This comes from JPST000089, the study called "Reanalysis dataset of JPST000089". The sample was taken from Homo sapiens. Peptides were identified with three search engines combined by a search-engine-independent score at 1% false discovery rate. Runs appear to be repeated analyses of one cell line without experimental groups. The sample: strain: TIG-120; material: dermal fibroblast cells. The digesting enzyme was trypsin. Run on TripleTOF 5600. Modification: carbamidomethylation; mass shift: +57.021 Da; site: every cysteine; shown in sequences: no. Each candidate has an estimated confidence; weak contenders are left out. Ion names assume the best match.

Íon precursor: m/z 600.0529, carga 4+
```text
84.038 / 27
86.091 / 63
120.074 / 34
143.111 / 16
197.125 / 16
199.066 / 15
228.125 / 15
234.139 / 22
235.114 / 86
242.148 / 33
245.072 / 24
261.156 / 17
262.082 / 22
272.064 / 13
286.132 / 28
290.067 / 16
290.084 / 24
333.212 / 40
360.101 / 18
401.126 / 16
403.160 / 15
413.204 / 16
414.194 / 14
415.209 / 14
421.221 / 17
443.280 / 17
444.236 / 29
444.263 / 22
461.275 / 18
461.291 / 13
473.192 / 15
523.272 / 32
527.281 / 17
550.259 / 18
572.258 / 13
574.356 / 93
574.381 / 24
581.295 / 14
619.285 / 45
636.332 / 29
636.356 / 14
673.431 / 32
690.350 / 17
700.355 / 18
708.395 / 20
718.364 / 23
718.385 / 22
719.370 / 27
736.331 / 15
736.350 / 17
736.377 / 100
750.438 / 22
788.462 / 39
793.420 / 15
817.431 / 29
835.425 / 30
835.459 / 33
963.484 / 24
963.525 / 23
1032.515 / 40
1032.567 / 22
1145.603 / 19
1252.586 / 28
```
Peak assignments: 333.212 y3; 461.275 y4; 574.356 y5; 673.431 y6; 788.462 y7; 1032.515 y9; 1145.603 y10; 421.221 b4; 550.259 b5; 736.350 b7; 835.425 b8; 963.484 b9; 1252.586 b11; 619.285 b6-H2O; 718.364 b7-H2O; 817.431 b8-H2O; 360.101 DED internal; 413.204 PSVE internal
Candidate: HPSVESVVQCEIDEDVIQVSK 99%
Mods: only the fixed ones
Formula: C101H165N27O38S
Theoretical neutral mass: 2396.1530 Da
Error: +12.3 ppm
Matched intensity: 33%
Protein match: Spermidine synthase (SRM, P19623)
Organism: Homo sapiens
Order taken from the database: H1-V4, S6-V7, C10-E11, D13-E14, V19-K21